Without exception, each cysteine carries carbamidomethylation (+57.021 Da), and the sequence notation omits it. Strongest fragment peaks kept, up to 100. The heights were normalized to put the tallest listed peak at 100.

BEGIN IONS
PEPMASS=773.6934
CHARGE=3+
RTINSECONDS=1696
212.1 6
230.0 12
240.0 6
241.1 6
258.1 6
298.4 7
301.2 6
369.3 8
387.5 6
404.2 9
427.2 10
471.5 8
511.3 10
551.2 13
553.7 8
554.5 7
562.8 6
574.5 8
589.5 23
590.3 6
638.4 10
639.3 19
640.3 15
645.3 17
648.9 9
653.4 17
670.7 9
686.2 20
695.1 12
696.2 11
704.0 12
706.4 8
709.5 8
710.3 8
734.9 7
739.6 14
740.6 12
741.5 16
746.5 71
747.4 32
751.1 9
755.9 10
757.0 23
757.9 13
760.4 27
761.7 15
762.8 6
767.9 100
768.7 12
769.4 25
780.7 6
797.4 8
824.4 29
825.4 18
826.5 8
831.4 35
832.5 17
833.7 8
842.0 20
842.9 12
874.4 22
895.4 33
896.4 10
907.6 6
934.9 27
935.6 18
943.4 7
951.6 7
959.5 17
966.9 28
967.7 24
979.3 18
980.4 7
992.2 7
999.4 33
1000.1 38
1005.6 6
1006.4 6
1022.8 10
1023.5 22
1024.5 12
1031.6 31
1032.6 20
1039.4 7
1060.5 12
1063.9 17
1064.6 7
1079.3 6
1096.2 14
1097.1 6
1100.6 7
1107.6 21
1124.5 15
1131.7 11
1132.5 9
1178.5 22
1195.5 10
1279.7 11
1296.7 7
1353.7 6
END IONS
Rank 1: QEEGEGRPLQATQADASM[+15.9949]GATR (confident, 99%)
Mods: oxidation on M18
Precursor error: +1.2 ppm
Explained intensity: 30%
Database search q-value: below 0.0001
Neutral mass: 2318.058 Da
Stretches of unproven order: G4-E5, G6-T12, G19-R22
Fragment ions: 895.4 -> y9, 1031.6 -> y20++, 824.4 -> y8, 966.9 -> y19++, 769.4 -> b7-NH3, 589.5 -> b11-H2O++ or y12-H2O++, 874.4 -> y17++, 1023.5 -> y10, 1107.6 -> b10-NH3 or y11-NH3, 825.4 -> y8 isotope, 645.3 -> y19+++, 1124.5 -> y11 or b10, 739.6 -> b14-H2O++, 1096.2 -> y21++, 551.2 -> y5, 1024.5 -> y10 isotope, 704.0 -> b13-H2O++, 896.4 -> y9 isotope, 1022.8 -> b20++ or y20-H2O++, 427.2 -> b4-NH3, 1195.5 -> y12 or b11, 638.4 -> y6, 404.2 -> y4, 648.9 -> b12++, 709.5 -> y7, 369.3 -> b3-H2O, 1296.7 -> b12, 241.1 -> b2-NH3, 1005.6 -> y10-H2O

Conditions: Sample organism: Arabidopsis thaliana. Sample conditions: treatment: CLE45 peptide; material: roots; dose: 20 nM; time: 3 h treatment; extract: anti-GFP immunoprecipitate, gel lane 15-250 kDa. Peptides were produced with trypsin as the protease. The instrument was Orbitrap Fusion. MS2 resolution: low (0.5 m/z tolerance).